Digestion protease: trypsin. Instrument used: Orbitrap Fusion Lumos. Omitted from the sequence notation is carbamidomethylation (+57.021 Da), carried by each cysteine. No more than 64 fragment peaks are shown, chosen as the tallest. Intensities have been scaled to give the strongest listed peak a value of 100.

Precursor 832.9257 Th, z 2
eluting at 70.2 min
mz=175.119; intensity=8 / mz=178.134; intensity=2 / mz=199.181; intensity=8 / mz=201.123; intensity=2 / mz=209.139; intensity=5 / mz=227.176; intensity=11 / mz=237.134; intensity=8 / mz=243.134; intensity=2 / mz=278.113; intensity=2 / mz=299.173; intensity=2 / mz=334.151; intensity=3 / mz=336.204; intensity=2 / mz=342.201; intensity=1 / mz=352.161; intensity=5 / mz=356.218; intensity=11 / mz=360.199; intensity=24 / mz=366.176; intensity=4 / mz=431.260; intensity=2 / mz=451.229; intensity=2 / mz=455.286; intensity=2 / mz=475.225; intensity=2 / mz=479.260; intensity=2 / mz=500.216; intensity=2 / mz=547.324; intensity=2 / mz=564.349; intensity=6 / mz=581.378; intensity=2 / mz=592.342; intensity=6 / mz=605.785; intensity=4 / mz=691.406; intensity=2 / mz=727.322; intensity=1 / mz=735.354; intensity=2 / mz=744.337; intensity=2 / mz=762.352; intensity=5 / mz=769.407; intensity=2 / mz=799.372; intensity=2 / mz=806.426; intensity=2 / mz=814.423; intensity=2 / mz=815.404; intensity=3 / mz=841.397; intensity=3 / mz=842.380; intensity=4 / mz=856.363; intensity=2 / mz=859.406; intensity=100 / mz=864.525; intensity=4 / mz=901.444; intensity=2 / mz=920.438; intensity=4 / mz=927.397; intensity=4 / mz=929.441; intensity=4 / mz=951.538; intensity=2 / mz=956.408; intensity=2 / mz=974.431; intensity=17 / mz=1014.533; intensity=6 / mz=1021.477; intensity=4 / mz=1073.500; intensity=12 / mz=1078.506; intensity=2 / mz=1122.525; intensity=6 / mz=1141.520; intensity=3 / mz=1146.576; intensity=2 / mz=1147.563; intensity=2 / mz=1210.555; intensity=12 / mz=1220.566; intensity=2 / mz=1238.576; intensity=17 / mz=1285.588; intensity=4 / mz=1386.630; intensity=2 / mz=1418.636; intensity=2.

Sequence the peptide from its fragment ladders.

The uncharged mass of the precursor at m/z 832.9257 (2+) is 1663.837 Da.

y ladder, read from the C-terminal end, beginning with water plus a proton (19.018):
y1 175.119: +156.101 = R
y3 360.199: +185.080 = a gap that fits A + N, or G + Q (order open)
y4 475.225: +115.026 = D
y? 762.352: +287.127 = a gap that fits M + R, or T + W (order open)
y? 859.406: +97.054 = P
y? 974.431: +115.025 = D
y? 1073.500: +99.069 = V
y? 1210.555: +137.055 = H
Last y ion to MH+: 454.29 = an unresolved gap

b fragments, read from the N-terminus, starting with one proton (1.007):
b2 227.176: +226.169 = a mass that would fit L/I + L/I
b3 356.218: +129.042 = E
b4 455.286: +99.068 = V
b5 592.342: +137.056 = H
b6 691.406: +99.064 = V
b7 806.426: +115.020 = D

From these steps alone: {226.169}EVHVDP{287.127}D{185.080}R.

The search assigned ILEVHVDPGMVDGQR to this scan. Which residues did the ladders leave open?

- IL: calculated 226.168, observed 226.169
- GMV: calculated 287.130, observed 287.127
- GQ: calculated 185.080, observed 185.080
Whole peptide: calculated 1663.835 Da, measured 1663.837.

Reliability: firm
Assigned peaks:
175.119,y1
199.181,a2
209.139,internal-VH-28
227.176,b2
237.134,internal-VH
243.134,internal-LE
336.204,internal-VHV
342.201,internal-LEV
352.161,internal-HVD
356.218,b3
360.199,y3
366.176,internal-EVH
451.229,internal-VHVD
455.286,b4
475.225,y4
479.260,internal-LEVH
500.216,internal-PGMVD
564.349,a5
592.342,b5
605.785,y11(2+)
691.406,b6
744.337,y7-18
762.352,y7
806.426,b7
841.397,y8-18
842.380,y8-17
859.406,y8
956.408,y9-18
974.431,y9
1073.500,y10
1210.555,y11